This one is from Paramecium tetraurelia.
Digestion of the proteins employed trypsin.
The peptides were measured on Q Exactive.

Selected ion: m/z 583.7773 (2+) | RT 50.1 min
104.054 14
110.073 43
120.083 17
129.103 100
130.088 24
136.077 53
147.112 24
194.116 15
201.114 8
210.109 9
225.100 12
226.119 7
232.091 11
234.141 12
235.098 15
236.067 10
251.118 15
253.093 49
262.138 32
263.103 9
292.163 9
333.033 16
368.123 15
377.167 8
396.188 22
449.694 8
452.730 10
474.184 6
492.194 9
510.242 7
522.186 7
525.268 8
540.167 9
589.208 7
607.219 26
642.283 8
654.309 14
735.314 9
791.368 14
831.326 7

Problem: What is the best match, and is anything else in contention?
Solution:
1. FDLHEYQSK - 0.99

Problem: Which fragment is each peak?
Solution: 129.103 [y1-H2O], 136.077 [imm Y], 110.073 [imm H], 130.088 [y1-NH3], 147.112 [y1], 396.188 [y6++], 120.083 [imm F], 791.368 [y6], 654.309 [y5], 234.141 [y2], 452.730 [y7++], 263.103 [b2], 642.283 [b5], 525.268 [y4], 510.242 [y8++]

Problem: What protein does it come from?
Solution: Succinate--CoA ligase [ADP-forming] subunit beta, mitochondrial (GSPATT00027937001, A0BED7), residues 43 to 51; the same sequence is also encoded elsewhere (other genes: 3).

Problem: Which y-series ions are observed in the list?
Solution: y1, y2, y4, y5, y6, y7 and y8.